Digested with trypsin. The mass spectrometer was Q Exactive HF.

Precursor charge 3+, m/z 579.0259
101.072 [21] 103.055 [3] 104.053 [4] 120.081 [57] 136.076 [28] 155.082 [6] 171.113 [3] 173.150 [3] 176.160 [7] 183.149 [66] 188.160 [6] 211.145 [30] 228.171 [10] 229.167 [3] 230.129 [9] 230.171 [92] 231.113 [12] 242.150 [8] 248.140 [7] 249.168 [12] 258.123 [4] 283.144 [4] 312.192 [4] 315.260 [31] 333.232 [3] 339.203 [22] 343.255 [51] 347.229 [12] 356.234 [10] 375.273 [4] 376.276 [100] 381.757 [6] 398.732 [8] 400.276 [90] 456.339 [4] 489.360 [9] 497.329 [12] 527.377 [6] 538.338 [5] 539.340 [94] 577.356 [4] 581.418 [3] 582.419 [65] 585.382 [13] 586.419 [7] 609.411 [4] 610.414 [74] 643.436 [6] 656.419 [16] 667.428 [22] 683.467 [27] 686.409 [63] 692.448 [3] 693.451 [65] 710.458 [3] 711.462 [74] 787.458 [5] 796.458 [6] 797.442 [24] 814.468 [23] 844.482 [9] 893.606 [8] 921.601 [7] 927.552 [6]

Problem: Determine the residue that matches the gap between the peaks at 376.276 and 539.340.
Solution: The spacing of 163.064 matches tyrosine (Y), whose residue mass is 163.063.

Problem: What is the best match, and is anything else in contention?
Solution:
1. (tmt)-IGPITPLQFYK(tmt)	99%

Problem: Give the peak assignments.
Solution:
101.072,Q immonium
120.081,F immonium
136.076,Y immonium
155.082,internal-GP
183.149,internal-PI-CO
211.145,internal-PI
230.171,tag ion
242.150,internal-LQ
312.192,internal-PIT
315.260,a1
339.203,internal-PLQ
343.255,b1
376.276,y1
400.276,b2
497.329,b3
539.340,y2
582.419,a4
610.414,b4
683.467,a5
686.409,y3
693.451,b5-H2O
711.462,b5
796.458,y4-H2O
797.442,y4-NH3
814.468,y4
893.606,a7
921.601,b7
927.552,y5

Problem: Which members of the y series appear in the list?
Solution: y1, y2, y3, y4 and y5.

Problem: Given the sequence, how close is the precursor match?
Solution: A theoretical m/z of 579.0235 puts the error at +4.2 ppm.